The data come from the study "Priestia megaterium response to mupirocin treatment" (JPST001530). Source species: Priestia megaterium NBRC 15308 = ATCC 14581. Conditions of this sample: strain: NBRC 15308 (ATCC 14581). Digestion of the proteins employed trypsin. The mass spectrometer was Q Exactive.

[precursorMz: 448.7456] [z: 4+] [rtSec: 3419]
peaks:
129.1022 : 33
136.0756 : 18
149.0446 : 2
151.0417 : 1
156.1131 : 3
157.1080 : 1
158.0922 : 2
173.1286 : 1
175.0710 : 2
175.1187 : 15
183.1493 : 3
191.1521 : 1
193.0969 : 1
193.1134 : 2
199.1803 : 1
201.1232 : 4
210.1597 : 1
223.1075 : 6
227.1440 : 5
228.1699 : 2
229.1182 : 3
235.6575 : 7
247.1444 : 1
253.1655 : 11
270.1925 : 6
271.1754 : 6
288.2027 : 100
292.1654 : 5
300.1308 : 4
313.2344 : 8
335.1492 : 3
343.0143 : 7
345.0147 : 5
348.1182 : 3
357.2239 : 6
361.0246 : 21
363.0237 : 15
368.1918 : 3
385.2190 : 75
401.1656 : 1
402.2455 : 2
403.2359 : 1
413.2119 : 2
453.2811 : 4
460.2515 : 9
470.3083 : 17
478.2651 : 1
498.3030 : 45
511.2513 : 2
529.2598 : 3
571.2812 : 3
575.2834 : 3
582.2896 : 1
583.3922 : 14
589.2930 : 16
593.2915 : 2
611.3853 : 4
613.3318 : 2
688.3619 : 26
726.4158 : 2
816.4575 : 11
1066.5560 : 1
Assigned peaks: 175.1187 [y1], 288.2027 [y2], 460.2515 [y4], 589.2930 [y5], 688.3619 [y6], 816.4575 [y7], 1066.5560 [y9], 270.1925 [b2], 385.2190 [b3], 193.1134 [b3++], 498.3030 [b4], 611.3853 [b5], 726.4158 [b6], 157.1080 [y1-H2O], 158.0922 [y1-NH3], 271.1754 [y2-NH3], 571.2812 [y5-H2O], 582.2896 [y10-H2O++], 253.1655 [b2-NH3], 368.1918 [b3-NH3], 357.2239 [a3], 470.3083 [a4], 583.3922 [a5], 201.1232 [int DI-CO], 228.1699 [int KV], 229.1182 [int DI], 292.1654 [int YK], 401.1656 [int VEGD], 478.2651 [int SYKV], 136.0756 [imm Y]
ID: IRDILDSYKVEGDLR 99%
Modified residues: none
Calculated mass: 1790.9527 Da
Share of listed intensity explained: 72%
Bond coverage: 11 of 14
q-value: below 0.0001
Protein match: Small ribosomal subunit protein uS13 (rpsM, A0A0B6AT42)
Organism: Priestia megaterium